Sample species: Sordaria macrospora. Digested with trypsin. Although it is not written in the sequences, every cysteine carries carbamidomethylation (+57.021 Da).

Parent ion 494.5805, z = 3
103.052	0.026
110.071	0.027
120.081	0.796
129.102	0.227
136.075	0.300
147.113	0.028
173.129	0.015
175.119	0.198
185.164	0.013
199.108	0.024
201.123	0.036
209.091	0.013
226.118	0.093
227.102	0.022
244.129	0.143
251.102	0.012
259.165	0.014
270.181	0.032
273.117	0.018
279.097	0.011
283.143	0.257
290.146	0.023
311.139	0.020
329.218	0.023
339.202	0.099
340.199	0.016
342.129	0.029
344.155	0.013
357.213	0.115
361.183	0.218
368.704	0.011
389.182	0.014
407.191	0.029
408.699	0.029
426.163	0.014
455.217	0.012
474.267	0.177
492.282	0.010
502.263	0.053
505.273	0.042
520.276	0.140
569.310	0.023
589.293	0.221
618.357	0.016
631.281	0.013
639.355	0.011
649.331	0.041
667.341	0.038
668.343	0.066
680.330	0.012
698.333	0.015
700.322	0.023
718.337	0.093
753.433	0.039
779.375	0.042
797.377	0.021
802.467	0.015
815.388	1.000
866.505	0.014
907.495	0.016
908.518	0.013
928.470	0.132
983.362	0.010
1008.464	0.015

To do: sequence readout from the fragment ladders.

With a charge of 3+, the precursor at m/z 494.5805 amounts to 1480.720 Da as a neutral molecule.

With water plus a proton (19.018) as the starting point, the y ladder from the C-terminus reads:
y1 175.119: +156.101 = R
y2 290.146: +115.027 = D
y3 361.183: +71.037 = A
y4 474.267: +113.084 = L/I
y5 589.293: +115.026 = D
y6 718.337: +129.044 = E
y7 815.388: +97.051 = P
y8 928.470: +113.082 = L/I
From the last y ion to the whole peptide (MH+): 553.26 = residues left unassigned

For the b series, read from the N-terminus and start from a proton (1.007):
b2 311.139: +310.132 = a gap that fits F + Y (order open)
b3 426.163: +115.024 = D
b5 667.341: +241.178 = a gap that fits K + L/I (order open)
b? 1008.464: +341.123 = residues left unassigned

The complement of y 928.470 lies 128.10 from b 426.163: K

Putting the steps together: [310.132 Da]DKLPEDLADR. This is not a full sequence. L stands for leucine or isoleucine, which have the same mass.

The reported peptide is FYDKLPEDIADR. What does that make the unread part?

FY weighs 310.132, for the gap of 310.132.
Peptide mass: 1480.720 Da (calculated).

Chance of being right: 0.99
Peak annotations: 175.12 -> y1+; 290.15 -> y2+; 361.18 -> y3+; 474.27 -> y4+; 589.29 -> y5+; 718.34 -> y6+; 815.39 -> y7+; 928.47 -> y8+; 311.14 -> b2+; 426.16 -> b3+; 667.34 -> b5+; 1008.46 -> b8+; 273.12 -> y2-NH3+; 344.16 -> y3-NH3+; 700.32 -> y6-H2O+; 797.38 -> y7-H2O+; 520.28 -> y9-NH3++; 649.33 -> b5-H2O+; 283.14 -> a2+; 199.11 -> int. PE-CO; 209.09 -> int. PE-H2O; 227.10 -> int. PE; 244.13 -> int. DK; 251.10 -> int. YD-CO; 279.10 -> int. YD; 342.13 -> int. PED; 357.21 -> int. DKL; 407.19 -> int. YDK; 120.08 -> immonium F; 136.08 -> immonium Y